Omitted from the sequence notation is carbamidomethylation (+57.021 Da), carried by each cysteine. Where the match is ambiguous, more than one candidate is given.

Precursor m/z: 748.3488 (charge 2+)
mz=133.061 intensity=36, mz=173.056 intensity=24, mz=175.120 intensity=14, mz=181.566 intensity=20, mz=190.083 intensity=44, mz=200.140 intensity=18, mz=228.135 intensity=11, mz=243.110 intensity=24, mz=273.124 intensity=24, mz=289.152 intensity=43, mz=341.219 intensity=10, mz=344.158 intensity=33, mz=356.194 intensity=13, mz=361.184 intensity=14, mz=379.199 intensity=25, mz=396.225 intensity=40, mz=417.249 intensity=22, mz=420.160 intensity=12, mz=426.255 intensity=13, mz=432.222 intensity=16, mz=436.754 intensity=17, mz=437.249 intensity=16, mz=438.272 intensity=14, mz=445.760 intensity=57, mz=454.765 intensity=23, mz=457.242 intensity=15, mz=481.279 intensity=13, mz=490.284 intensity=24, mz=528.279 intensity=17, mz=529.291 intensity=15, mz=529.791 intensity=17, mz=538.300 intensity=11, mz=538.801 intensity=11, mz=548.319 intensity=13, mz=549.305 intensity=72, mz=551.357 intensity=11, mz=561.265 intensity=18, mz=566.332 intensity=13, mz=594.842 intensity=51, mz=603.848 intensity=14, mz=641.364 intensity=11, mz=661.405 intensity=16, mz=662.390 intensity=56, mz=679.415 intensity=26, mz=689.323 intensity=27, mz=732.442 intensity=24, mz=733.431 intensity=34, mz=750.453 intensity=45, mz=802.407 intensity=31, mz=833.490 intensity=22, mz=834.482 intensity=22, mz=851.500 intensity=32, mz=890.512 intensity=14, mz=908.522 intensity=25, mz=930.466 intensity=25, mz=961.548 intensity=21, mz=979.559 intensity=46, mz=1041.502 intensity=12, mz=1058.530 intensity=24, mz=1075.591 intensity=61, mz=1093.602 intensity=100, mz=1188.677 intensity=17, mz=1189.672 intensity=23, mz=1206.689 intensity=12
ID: (ac)-TFM(ox)QQLQEAGER (0.99)
Theoretical neutral mass: 1494.6773 Da | Backbone bonds with an ion: 8 of 11 | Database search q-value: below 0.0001 | Protein's organism: Saccharomyces cerevisiae
Explained peaks: y1 at 175.120; y3 at 361.184; y4 at 432.222; y5 at 561.265; y6 at 689.323; y7 at 802.407; y8 at 930.466; y9 at 1058.530; y3-17 at 344.158; y9-17 at 1041.502; b2-18 at 273.124; b3-18 at 420.160

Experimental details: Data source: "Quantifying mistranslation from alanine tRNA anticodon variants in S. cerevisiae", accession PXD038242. Species sampled: Saccharomyces cerevisiae. Sample conditions: material: cells; medium: medium lacking leucine and uracil. Proteolysis was carried out with trypsin. Instrument used: Orbitrap Eclipse. Fragmentation used: HCD.